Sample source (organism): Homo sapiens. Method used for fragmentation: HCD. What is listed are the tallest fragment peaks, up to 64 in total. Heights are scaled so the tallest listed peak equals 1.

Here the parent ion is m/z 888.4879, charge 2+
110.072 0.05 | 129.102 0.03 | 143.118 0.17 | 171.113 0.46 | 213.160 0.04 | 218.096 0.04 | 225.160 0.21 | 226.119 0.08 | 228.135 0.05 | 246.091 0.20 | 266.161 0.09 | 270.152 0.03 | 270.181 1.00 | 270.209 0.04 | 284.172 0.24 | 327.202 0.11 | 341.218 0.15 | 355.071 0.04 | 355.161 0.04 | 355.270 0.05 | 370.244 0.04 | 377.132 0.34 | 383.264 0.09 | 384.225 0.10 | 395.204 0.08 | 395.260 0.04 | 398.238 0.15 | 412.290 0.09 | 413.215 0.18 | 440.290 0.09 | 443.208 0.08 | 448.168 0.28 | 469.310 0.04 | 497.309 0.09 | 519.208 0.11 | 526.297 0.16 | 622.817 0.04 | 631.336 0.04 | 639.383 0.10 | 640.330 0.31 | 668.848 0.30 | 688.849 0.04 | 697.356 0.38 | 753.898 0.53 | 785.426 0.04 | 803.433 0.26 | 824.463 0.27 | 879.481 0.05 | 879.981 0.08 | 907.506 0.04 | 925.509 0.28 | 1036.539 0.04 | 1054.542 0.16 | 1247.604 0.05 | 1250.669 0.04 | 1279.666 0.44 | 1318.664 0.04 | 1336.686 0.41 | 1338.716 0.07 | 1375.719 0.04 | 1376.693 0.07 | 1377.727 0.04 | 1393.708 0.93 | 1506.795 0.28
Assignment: AVVLGGPQETGQLLEHK
Chance of being right: 99%
Chemical formula: C78H130N22O25 | Calculated mass: 1774.9577 Da | Precursor error: +2.0 ppm | Bonds covered: 12 of 16 | Organism: Homo sapiens | Stretches of unproven order: A1-V2, P7-Q8, G11-Q12, H16-K17
Fragment annotation:
110.072 0.05 = immonium H | 129.102 0.03 = y1-H2O | 143.118 0.17 = a2 | 171.113 0.46 = b2 | 213.160 0.04 = int. VL | 218.096 0.04 = unknown | 225.160 0.21 = unknown | 226.119 0.08 = int. PQ | 228.135 0.05 = int. LGG | 246.091 0.20 = unknown | 266.161 0.09 = y2-H2O | 270.152 0.03 = unknown | 270.181 1.00 = b3 | 270.209 0.04 = unknown | 284.172 0.24 = y2 | 327.202 0.11 = int. VLGG | 341.218 0.15 = unknown | 355.071 0.04 = unknown | 355.161 0.04 = int. PQE | 355.270 0.05 = a4 | 370.244 0.04 = unknown | 377.132 0.34 = unknown | 383.264 0.09 = b4 | 384.225 0.10 = unknown | 395.204 0.08 = y3-H2O | 395.260 0.04 = unknown | 398.238 0.15 = unknown | 412.290 0.09 = a5 | 413.215 0.18 = y3 | 440.290 0.09 = b5 | 443.208 0.08 = unknown | 448.168 0.28 = unknown | 469.310 0.04 = a6 | 497.309 0.09 = b6 | 519.208 0.11 = unknown | 526.297 0.16 = y4 | 622.817 0.04 = unknown | 631.336 0.04 = y11-H2O^2+ | 639.383 0.10 = y5 | 640.330 0.31 = y11^2+ | 668.848 0.30 = y12^2+ | 688.849 0.04 = y13-NH3^2+ | 697.356 0.38 = y13^2+ | 753.898 0.53 = y14^2+ | 785.426 0.04 = unknown | 803.433 0.26 = y15^2+ | 824.463 0.27 = y7 | 879.481 0.05 = precursor-H2O^2+ | 879.981 0.08 = precursor-NH3^2+ | 907.506 0.04 = y8-H2O | 925.509 0.28 = y8 | 1036.539 0.04 = y9-H2O | 1054.542 0.16 = y9 | 1247.604 0.05 = unknown | 1250.669 0.04 = b13 | 1279.666 0.44 = y11 | 1318.664 0.04 = y12-H2O | 1336.686 0.41 = y12 | 1338.716 0.07 = unknown | 1375.719 0.04 = unknown | 1376.693 0.07 = y13-NH3 | 1377.727 0.04 = unknown | 1393.708 0.93 = y13 | 1506.795 0.28 = y14